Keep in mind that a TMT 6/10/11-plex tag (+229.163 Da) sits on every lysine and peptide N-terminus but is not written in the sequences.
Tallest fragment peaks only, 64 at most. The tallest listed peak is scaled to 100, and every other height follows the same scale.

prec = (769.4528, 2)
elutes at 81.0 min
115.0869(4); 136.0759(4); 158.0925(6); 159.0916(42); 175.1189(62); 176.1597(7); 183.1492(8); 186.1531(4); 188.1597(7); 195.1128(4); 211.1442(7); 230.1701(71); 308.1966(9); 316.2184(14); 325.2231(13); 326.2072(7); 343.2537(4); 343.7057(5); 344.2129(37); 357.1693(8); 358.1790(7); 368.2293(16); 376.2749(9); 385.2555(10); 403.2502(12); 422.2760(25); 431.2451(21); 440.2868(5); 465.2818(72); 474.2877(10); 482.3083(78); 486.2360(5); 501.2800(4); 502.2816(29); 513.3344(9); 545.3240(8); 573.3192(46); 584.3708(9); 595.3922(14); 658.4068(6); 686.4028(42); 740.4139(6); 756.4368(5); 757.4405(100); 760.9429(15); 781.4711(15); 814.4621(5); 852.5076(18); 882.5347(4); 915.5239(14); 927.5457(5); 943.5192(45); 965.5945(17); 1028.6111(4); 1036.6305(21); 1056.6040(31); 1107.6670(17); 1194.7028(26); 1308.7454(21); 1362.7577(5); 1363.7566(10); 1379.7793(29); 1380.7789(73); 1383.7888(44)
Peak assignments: b6+ (757.4405), y4+ (482.3083), y4-NH3+ (465.2818), whole tag (230.1701), y1+ (175.1189), b4+ (573.3192), b7+ (943.5192), b5+ (686.4028), imm. W (159.0916), b1+ (344.2129), b8+ (1056.6040), b3+ (502.2816), y11+ (1194.7028), b2+ (431.2451), y9+ (1036.6305), y7+ (852.5076), y10+ (1107.6670), y8+ (965.5945), y3-NH3+ (368.2293), y6+ (781.4711), prec-NH3++ (760.9429), a7+ (915.5239), a1+ (316.2184), y5+ (595.3922), a2+ (403.2502), y3+ (385.2555), a3+ (474.2877), int LPP (308.1966), int LP-CO (183.1492), a4+ (545.3240), int LP (211.1442), y1-NH3+ (158.0925), a5+ (658.4068), b6-NH3+ (740.4139), int PP (195.1128), a8+ (1028.6111)
Proposed peptide: NSAALAWLPPLR, high
Monoisotopic mass: 1536.8979 Da
Precursor mass error: -4.5 ppm
Intensity explained: 74%
Bond coverage: 10 of 11
Precursor neutral mass: 1536.891 Da
Residues the ladder does not order: P10-L11

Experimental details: Organism: Equus caballus. Digestion of the proteins employed trypsin. Tandem mass spectra were obtained on Q Exactive HF.